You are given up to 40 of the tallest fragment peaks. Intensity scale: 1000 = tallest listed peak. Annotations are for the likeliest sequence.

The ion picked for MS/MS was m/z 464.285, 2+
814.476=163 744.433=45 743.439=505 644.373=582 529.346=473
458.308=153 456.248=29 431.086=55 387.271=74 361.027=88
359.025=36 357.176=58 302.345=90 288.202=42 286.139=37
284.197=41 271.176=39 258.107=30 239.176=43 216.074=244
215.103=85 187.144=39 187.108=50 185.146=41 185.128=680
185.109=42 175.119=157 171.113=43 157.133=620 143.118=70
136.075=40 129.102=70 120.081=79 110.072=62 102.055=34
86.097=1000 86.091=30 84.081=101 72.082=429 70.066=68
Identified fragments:
86.10: imm(L/I)
185.13: b2+
157.13: a2+
644.37: y6+
743.44: y7+
529.35: y5+
72.08: imm(V)
814.48: y8+
175.12: y1+
458.31: y4+
215.10: internal VD
387.27: y3+
143.12: internal AV-CO
357.18: internal AVDA
187.11: internal VD-CO
171.11: internal AV
288.20: y2+
284.20: b3+
271.18: y2-NH3+
286.14: internal AVD
258.11: internal DAA
Peptide call: LAVDAAVIR
Reliability: 0.99
Competing matches: none
Elemental formula: C41H74N12O12 | Theoretical neutral mass: 926.5549 Da | Bonds covered: 8 of 8 | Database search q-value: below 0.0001 | Neutral mass: 926.555 Da | Order taken from the database: none

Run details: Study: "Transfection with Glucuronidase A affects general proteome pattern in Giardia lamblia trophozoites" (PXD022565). The origin of the sample is Giardia duodenalis assemblage B. Proteins were digested with trypsin. The peptide ions were fragmented by HCD; the mass spectrometer was Q Exactive HF.